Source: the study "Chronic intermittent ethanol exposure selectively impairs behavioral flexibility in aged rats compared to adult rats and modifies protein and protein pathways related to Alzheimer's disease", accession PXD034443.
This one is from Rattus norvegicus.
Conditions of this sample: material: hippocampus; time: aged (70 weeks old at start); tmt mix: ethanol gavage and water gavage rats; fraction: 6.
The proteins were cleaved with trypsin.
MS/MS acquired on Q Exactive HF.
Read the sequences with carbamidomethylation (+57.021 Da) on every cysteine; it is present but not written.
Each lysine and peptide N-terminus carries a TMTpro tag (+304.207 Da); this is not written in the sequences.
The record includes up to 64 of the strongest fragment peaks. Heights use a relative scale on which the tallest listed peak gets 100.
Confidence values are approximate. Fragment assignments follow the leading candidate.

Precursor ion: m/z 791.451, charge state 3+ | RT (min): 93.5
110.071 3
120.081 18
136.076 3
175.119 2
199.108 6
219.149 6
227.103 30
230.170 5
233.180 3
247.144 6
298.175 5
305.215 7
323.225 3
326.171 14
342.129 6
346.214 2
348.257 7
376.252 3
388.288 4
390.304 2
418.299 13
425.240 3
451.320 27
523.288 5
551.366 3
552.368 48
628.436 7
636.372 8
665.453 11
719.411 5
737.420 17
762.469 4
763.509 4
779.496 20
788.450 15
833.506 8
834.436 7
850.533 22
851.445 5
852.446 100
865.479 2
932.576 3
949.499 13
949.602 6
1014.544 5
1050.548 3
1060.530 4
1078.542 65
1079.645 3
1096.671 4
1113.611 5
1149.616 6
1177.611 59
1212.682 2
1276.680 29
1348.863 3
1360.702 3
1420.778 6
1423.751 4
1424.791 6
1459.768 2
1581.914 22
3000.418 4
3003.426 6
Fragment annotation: 451.320 y1 +K; 552.368 y2 +T; 665.453 y3 +L; 779.496 y4 +N; 850.533 y5 +A; 949.602 y6 +V; 1096.671 y7 +F; 376.252 b1 +A; 523.288 b2 +M[Oxidation]; 636.372 b3 +I; 737.420 b4 +T; 852.446 b5 +D; 949.499 b6 +P; 1078.542 b7 +E; 1177.611 b8 +V; 1276.680 b9 +V; 1423.751 b10 +F; 762.469 y4-NH3; 833.506 y5-NH3; 932.576 y6-NH3; 1079.645 y7-NH3; 719.411 b4-H2O; 788.450 b5-CH4SO; 834.436 b5-H2O; 1014.544 b7-CH4SO; 1060.530 b7-H2O; 1113.611 b8-CH4SO; 1212.682 b9-CH4SO; 348.257 a1; 1050.548 a7; 1149.616 a8; 199.108 internal-PE-CO; 219.149 internal-VF-CO; 227.103 internal-PE; 247.144 internal-VF; 326.171 internal-PEV; 342.129 internal-DPE; 346.214 internal-VVF; 425.240 internal-PEVV; 120.081 Imm-F; 305.215 cleaved tag
Possible sequences:
* AM[Oxidation]ITDPEVVFVANLTK (prob. 99%)
Formula: C95[13C]14H180N20[15N]4O31S | Monoisotopic mass: 2371.3318 Da | Intensity explained: 84% | Backbone bonds with an ion: 15 of 15 | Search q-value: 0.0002 | Source protein: Vacuolar protein sorting 13 homolog C (Vps13c, A0A8I5ZMR7) | Observed mass: 2371.331 Da